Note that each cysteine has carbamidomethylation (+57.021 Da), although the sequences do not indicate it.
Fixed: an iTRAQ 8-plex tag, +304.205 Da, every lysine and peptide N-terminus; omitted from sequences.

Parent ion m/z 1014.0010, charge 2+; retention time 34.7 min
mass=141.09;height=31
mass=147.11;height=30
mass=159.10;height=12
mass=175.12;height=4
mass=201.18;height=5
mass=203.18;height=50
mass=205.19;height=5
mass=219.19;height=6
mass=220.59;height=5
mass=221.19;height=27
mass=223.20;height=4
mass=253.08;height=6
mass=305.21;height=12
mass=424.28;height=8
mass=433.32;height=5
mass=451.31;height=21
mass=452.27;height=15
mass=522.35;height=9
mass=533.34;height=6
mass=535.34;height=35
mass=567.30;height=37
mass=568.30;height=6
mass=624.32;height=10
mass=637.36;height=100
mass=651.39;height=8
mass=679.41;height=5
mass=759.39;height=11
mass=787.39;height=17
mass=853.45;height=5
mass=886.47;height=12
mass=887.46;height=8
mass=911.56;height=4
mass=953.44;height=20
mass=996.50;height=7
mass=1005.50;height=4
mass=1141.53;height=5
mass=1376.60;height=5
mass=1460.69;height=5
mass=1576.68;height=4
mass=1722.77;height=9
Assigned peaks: y1 at 451.31; y2 at 522.35; y3 at 651.39; y5 at 853.45; y7 at 1141.53; y10 at 1460.69; b2 at 567.30; b3 at 624.32; b4 at 787.39; b9 at 1376.60; b11 at 1576.68; a1 at 424.28; a4 at 759.39
Suggested sequence: FDGYVCQSDEAK [0.99]
Elemental formula: C74[13C]14H135N21[15N]2O29S
Calculated monoisotopic mass: 2025.9927 Da
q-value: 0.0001
Organism: Penaeus vannamei
Cleavage: one end was not made by the enzyme
Order not fixed by the main ion series: F1-D2, C6-Q7, S8-D9

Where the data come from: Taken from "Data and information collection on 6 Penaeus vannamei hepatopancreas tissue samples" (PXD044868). Sampled organism(s): Penaeus vannamei. The proteins underwent trypsin digestion. The measurements were made on Q Exactive HF.